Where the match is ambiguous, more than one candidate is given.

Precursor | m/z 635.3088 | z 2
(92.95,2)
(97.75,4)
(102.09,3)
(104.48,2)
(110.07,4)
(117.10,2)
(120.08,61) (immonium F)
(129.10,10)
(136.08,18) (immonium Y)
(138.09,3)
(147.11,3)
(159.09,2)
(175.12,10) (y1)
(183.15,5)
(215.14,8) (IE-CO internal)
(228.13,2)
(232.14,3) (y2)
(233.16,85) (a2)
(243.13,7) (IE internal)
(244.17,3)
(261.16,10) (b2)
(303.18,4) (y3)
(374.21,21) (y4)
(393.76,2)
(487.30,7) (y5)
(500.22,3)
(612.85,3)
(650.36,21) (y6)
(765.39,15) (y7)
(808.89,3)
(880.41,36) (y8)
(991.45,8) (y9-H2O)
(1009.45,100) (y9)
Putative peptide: FIEDDYLAAGR, very strong
Mods: none
Precursor error: -0.5 ppm
Cleavages seen: 9 of 10
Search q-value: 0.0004
Protein: Uncharacterized protein (SAMN05444388_10328, A0A1M5KDT6)
Organism: Flavobacterium johnsoniae
Observed mass: 1268.603 Da
Order not shown by the fragments: F1-I2

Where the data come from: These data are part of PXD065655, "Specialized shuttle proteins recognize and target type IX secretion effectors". The sample was obtained from Flavobacterium johnsoniae. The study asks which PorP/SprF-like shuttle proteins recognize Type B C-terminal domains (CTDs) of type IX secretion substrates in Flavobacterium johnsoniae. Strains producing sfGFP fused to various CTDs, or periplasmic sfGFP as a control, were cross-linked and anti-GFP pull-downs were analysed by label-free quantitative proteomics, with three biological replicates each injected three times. The sample: strain: CJ1827 (streptomycin-resistant derivative of ATCC 17061); material: cell lysate; medium: Casitone Yeast Extract (CYE); extract: anti-GFP co-immunoprecipitation after DSSO cross-linking. Protein digestion was performed with trypsin. The measurements were made on Q Exactive Plus. The software merged each recognised isotope cluster into one peak at charge 1.